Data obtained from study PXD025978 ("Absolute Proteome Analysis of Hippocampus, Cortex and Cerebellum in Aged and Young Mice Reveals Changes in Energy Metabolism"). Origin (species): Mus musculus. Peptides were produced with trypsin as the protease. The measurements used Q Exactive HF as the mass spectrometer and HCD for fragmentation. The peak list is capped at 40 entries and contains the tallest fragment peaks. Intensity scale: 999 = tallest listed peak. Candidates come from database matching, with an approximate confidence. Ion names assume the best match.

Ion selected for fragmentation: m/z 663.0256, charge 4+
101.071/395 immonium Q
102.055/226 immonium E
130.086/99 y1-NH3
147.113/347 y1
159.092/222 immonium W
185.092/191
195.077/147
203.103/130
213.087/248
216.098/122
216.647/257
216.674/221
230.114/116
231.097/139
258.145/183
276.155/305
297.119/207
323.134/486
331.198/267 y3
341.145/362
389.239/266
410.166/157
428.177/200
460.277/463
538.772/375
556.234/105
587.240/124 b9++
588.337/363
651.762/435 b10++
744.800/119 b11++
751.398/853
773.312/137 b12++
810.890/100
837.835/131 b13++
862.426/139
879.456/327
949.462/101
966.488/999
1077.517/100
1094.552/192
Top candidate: RREDEDEENEWGEEEEEQPSK [high, 90%]
Modifications: none; Cleavages seen: 7 of 20; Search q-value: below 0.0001; Source protein: Spliceosome associated factor 3, U4/U6 recycling protein (Sart3, Q9JLI8); Protein positions: 624-644; Measured neutral mass: 2648.073 Da